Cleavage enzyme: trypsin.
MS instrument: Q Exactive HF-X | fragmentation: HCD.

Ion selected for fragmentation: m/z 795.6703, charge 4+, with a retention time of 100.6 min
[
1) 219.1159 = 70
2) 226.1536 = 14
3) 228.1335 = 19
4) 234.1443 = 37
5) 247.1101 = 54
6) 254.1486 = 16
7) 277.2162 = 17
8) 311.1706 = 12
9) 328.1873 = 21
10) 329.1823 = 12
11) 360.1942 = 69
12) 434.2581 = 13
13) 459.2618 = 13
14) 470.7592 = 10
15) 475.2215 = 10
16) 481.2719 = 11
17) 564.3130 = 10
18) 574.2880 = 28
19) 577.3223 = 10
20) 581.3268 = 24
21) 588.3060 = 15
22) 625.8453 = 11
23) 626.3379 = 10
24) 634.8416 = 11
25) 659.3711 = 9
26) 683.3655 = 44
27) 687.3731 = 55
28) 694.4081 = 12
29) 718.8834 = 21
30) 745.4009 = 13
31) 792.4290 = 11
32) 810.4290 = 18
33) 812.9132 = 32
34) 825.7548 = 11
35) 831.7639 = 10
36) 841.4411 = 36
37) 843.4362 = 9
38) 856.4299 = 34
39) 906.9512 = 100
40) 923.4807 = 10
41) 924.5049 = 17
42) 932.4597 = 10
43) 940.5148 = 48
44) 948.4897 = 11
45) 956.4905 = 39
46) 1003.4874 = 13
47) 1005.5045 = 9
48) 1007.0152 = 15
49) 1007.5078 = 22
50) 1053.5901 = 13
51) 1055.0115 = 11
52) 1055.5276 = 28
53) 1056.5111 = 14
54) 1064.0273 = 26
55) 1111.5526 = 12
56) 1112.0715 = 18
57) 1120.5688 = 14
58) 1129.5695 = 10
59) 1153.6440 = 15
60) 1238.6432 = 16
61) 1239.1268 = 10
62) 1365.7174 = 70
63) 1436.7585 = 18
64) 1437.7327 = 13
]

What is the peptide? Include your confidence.
M(ox)VLVDLPGVINTVTSGMAPDTKETIFSISK
Certainty: 99%

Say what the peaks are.
219.12 a2 | 228.13 int(IN) | 234.14 y2 | 247.11 b2 | 254.15 int(PGV) | 311.17 int(INT-H2O) | 328.19 int(LVD) | 329.18 int(INT) | 360.19 b3 | 434.26 y4 | 459.26 b4 | 481.27 int(PGVIN) | 574.29 b5 | 577.32 y10++ | 581.33 y5 | 634.84 y11++ | 683.37 y12++ | 687.37 b6 | 694.41 y6 | 718.88 y13++ | 812.91 y15++ | 831.76 y24+++ | 841.44 b8 | 856.43 y16++ | 906.95 y17++ | 924.50 y8 | 940.51 b9 | 956.49 y18++ | 1007.02 y19++ | 1053.59 b10 | 1055.53 y20-NH3++ | 1064.03 y20++ | 1112.07 y21-NH3++ | 1120.57 y21++ | 1153.64 y10 | 1238.64 y24-NH3++ | 1365.72 y12 | 1436.76 y13

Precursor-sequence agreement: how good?
Theory gives m/z 795.6699; the error is then +0.5 ppm.